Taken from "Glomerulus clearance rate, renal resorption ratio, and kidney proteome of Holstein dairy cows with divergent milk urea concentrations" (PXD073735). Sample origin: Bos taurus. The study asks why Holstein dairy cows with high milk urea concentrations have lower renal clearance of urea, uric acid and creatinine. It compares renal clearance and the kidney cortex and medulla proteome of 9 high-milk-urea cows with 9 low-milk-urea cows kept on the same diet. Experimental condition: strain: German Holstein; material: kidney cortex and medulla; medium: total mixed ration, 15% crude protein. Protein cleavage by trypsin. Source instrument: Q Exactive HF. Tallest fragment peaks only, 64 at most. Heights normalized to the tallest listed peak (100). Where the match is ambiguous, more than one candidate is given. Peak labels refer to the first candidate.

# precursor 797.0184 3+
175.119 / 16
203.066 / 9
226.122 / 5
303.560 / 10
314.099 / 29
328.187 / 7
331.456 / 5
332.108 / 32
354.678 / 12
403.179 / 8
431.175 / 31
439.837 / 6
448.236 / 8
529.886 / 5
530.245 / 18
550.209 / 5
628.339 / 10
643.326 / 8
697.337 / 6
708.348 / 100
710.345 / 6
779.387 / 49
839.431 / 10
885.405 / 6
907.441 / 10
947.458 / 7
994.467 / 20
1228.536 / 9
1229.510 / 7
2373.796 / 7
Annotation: 175.119: y1, 448.236: y3, 708.348: y5, 354.678: y5(2+), 779.387: y6, 907.441: y7, 994.467: y8, 1228.536: y10, 203.066: b2, 332.108: b3, 431.175: b4, 530.245: b5, 643.326: b6, 314.099: b3-18, 403.179: a4, 328.187: internal-EVV
Call: DSEVVLC[+71.0371]GGTESM[+15.9949]SQAPYC[+71.0371]VR
Confidence: almost certain
Chemical formula: C97H157N27O37S3 | Monoisotopic mass: 2388.0396 Da | Matched intensity: 79% | Backbone bonds with an ion: 12 of 20 | Organism: Bos taurus | Stretches of unproven order: D1-S2, C7-E11, S12-M13, P17-Y18, C19-V20